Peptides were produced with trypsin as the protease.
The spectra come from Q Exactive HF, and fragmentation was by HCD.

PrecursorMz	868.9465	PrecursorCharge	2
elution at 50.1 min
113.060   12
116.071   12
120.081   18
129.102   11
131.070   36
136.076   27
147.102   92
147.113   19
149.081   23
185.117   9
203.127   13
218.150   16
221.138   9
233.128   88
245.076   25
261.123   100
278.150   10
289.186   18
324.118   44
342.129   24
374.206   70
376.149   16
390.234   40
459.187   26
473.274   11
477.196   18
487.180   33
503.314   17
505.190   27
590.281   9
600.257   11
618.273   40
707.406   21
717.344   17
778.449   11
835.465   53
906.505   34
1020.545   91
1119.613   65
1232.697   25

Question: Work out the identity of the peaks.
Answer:
y1 147.113
y2 218.150
y3 289.186
y4 390.234
y5 503.314
y7 707.406
y8 778.449
y9 835.465
y10 906.505
y11 1020.545
y12 1119.613
y13 1232.697
b2 245.076
b3 342.129
b4 505.190
b5 618.273
b6 717.344
y1-18 129.102
b3-18 324.118
b4-18 487.180
a4 477.196
a5 590.281
internal PY-28 233.128
internal PY 261.123
internal PYL 374.206
internal DPY 376.149
internal PYLV 473.274
Imm-F 120.081
Imm-Y 136.076

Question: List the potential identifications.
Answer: EDPYLVNAGAGFITAAK
Est. probability: 0.99